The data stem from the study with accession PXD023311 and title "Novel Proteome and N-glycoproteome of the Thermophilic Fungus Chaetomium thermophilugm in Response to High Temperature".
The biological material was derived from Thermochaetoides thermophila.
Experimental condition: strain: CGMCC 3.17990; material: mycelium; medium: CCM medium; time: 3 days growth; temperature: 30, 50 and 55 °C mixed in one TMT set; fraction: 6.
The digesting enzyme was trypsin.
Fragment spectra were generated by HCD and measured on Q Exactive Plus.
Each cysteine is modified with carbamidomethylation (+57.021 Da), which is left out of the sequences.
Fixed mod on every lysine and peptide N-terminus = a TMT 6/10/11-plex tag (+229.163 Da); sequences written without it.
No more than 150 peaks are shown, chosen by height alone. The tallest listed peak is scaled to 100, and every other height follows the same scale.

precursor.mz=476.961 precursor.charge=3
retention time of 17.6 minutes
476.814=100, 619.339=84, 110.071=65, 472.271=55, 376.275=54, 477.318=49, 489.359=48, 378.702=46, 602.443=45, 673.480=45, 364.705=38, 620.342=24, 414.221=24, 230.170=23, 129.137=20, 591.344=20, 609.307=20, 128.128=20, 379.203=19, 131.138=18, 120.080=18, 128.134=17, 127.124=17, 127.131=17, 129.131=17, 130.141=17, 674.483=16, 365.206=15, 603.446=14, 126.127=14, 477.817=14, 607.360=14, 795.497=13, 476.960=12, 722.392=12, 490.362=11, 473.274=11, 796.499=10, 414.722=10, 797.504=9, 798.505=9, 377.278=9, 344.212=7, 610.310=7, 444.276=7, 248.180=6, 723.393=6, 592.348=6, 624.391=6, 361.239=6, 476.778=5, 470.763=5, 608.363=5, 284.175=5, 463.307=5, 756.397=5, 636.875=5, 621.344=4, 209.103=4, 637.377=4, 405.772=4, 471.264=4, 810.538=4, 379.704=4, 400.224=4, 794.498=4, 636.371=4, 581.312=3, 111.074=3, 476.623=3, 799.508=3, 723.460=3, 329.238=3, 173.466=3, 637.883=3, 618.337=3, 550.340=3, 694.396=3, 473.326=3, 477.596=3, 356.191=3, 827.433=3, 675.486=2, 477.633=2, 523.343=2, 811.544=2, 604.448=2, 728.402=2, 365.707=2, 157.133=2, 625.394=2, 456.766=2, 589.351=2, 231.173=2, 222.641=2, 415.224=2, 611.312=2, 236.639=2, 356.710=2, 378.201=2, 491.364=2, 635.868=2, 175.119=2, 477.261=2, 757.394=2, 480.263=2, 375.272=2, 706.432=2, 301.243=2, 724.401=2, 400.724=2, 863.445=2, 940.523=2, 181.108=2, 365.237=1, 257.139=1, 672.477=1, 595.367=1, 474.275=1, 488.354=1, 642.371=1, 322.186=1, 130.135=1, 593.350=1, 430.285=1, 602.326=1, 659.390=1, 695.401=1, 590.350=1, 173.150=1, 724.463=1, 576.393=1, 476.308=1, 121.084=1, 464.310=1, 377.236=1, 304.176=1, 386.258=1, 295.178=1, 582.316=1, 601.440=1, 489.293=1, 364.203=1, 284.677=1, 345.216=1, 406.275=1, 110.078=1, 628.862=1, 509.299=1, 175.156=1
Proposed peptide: NQFHALIK (secure)
Calculated monoisotopic mass: 1427.8655 Da
Cleavages seen: 7 of 7
Protein match: Apurinic-apyrimidinic endonuclease 1 (CTHT_0067280, G0SGR4)
Location: 162-169
Precursor neutral mass: 1427.861 Da
What each peak is: y1 +K = 376.275, y2 +I = 489.359, y3 +L = 602.443, y4 +A = 673.480, y5 +H = 810.538, y5²⁺ = 405.772, b1 +N = 344.212, b2 +Q = 472.271, b3 +F = 619.339, b4 +H = 756.397, b4²⁺ = 378.702, b5 +A = 827.433, b5²⁺ = 414.221, b6 +L = 940.523, b6²⁺ = 470.763, a2 = 444.276, a3 = 591.344, a4 = 728.402, parent³⁺ = 476.960, HA-CO internal = 181.108, HA internal = 209.103, HAL internal = 322.186, immonium H = 110.071, immonium F = 120.080, cleaved tag = 230.170, reporter = 126.127, reporter = 127.124, reporter = 127.131, reporter = 128.128, reporter = 128.134, reporter = 129.131, reporter = 129.137, reporter = 130.135, reporter = 130.141, reporter = 131.138, immonium H M+1 = 111.074, immonium F M+1 = 121.084, cleaved tag M+1 = 231.173, b1 M+1 = 345.216, y1 M+1 = 377.278, b4²⁺ M+1 = 379.203, b4²⁺ M+2 = 379.704, y5²⁺ M+1 = 406.275, b5²⁺ M+1 = 414.722, b5²⁺ M+2 = 415.224, b6²⁺ M+1 = 471.264, b2 M+1 = 473.274, b2 M+2 = 474.275, y2 M+1 = 490.362, y2 M+2 = 491.364, a3 M+1 = 592.348, a3 M+2 = 593.350, y3 M+1 = 603.446, y3 M+2 = 604.448, b3 M+1 = 620.342, b3 M+2 = 621.344, y4 M+1 = 674.483, y4 M+2 = 675.486, b4 M+1 = 757.394, y5 M+1 = 811.544